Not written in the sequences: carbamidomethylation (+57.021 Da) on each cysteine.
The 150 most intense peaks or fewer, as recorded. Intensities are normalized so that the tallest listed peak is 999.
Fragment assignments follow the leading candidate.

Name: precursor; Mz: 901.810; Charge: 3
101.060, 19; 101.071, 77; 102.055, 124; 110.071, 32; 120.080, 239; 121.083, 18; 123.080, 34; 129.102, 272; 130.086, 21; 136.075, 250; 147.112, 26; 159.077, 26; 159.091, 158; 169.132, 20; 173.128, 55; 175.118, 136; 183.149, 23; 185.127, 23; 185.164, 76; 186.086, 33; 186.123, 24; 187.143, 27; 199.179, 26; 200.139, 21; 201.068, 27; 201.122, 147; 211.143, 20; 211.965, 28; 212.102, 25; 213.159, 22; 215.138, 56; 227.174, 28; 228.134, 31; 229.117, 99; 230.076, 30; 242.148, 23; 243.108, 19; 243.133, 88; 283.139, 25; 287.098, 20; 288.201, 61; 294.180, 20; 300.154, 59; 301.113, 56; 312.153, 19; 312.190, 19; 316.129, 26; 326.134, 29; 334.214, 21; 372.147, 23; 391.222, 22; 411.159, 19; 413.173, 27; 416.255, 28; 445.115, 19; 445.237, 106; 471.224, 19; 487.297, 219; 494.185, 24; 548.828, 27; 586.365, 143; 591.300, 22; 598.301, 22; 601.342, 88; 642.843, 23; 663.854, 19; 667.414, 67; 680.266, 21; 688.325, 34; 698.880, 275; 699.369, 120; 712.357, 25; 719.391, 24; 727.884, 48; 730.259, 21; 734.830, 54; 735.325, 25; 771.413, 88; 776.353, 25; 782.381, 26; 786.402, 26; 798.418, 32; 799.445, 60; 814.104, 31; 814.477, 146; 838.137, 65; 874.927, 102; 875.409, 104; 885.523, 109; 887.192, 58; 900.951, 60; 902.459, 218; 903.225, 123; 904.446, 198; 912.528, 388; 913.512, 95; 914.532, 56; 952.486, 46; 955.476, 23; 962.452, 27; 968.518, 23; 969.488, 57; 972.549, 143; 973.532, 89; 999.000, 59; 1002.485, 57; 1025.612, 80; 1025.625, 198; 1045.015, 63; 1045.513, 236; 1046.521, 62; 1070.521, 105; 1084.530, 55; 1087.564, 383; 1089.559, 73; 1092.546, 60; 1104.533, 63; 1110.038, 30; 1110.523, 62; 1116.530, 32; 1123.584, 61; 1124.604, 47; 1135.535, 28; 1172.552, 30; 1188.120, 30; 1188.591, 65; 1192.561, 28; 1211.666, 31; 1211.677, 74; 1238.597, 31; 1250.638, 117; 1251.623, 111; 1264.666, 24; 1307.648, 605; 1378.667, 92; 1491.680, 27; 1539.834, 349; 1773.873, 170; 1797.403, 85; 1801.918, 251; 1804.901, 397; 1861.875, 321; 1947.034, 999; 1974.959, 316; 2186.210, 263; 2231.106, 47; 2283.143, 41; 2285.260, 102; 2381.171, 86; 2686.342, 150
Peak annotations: immonium Q 101.071 | immonium Y 136.075 | y1+ 175.118 | b2+ 185.127 | internal-NAG 243.108 | y2+ 288.201 | internal-LPT-H2O 294.180 | internal-IAD 300.154 | internal-ADN 301.113 | internal-LPT 312.190 | internal-ADNA 372.147 | b7-H2O++ 391.222 | y3+ 416.255 | y4+ 487.297 | b10++ 548.828 | y5+ 586.365 | b5+ 601.342 | b13++ 698.880 | b7+ 799.445 | y7+ 814.477 | b8+ 912.528 | y9+ 972.549 | b9+ 1025.612 | y10+ 1087.564 | b11+ 1211.677 | y11+ 1250.638 | y23-NH3++ 1251.623 | y12+ 1307.648 | y17-H2O+ 1773.873
Possible identities: {"ALRM[Oxidation]LPTIIADNAGYDSADLVAQLR": 0.99}
Modifications: oxidation on M4
Chemical formula: C117H195N33O38S
Calculated monoisotopic mass: 2702.4062 Da
Matched intensity: 29%

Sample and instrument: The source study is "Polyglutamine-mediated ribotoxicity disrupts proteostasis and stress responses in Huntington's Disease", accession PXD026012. Organisms in this study: Homo sapiens and Mus musculus. Recorded for this sample: method: HCD, Orbitrap MS/MS peak list (MaxQuant). Enzyme: trypsin. Fragment m/z values are singly charged equivalents where a charge could be assigned, and as recorded otherwise.